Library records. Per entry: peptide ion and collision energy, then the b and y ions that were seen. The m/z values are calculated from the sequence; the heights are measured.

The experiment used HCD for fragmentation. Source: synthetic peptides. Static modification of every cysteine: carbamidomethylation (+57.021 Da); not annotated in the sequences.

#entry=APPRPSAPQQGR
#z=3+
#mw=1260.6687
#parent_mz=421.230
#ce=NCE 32
Peak m/z | Intensity % | ion
169.0972 | 5.5 | b2
175.1190 | 1.7 | y1
211.6292 | 0.1 | b4++
232.1404 | 1.2 | y2
293.1588 | 5.9 | y5++
303.6715 | 1.3 | b6++
328.6774 | 0.1 | y6++
339.1901 | 0.1 | b7++
360.1990 | 4.2 | y3
387.7165 | 0.1 | b8++
420.7198 | 1.4 | y8++
422.2510 | 0.4 | b4
488.2576 | 4.1 | y4
498.7703 | 2.4 | y9++
547.2967 | 100.0 | y10++
585.3104 | 6.8 | y5
595.8231 | 12.6 | y11++
606.3358 | 3.5 | b6
656.3475 | 0.8 | y6
677.3729 | 3.0 | b7
743.3795 | 0.8 | y7
840.4323 | 12.1 | y8

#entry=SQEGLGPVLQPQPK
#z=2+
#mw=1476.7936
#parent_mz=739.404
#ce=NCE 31
Peak m/z | Intensity % | ion
147.1128 | 14.4 | y1
244.1656 | 43.3 | y2
345.1405 | 3.1 | b3
402.1619 | 7.0 | b4
453.7740 | 10.0 | y8++
469.2769 | 70.8 | y4
482.2847 | 7.9 | y9++
597.3355 | 11.1 | y5
669.3203 | 3.1 | b7
710.4196 | 21.4 | y6
881.4727 | 4.9 | b9
906.5407 | 58.4 | y8
963.5622 | 100.0 | y9
1076.6462 | 8.3 | y10
1133.6677 | 11.4 | y11
1262.7103 | 6.8 | y12

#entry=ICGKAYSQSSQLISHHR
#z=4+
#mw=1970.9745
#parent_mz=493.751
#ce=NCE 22
Peak m/z | Intensity % | ion
175.1190 | 2.0 | y1
274.1220 | 8.3 | b2
312.1779 | 1.5 | y2
347.1731 | 1.6 | b6++
427.2216 | 1.2 | y11+++
449.2368 | 4.0 | y3
454.7184 | 1.4 | b8++
532.7834 | 17.4 | y9++
536.2688 | 12.7 | y4
566.9605 | 69.9 | y15+++
596.8127 | 5.9 | y10++
605.7797 | 3.8 | b11++
620.3041 | 100.0 | y16+++
640.3287 | 2.0 | y11++
649.3528 | 4.9 | y5
662.3217 | 5.1 | b12++
721.8604 | 1.5 | y12++
757.3790 | 5.7 | y13++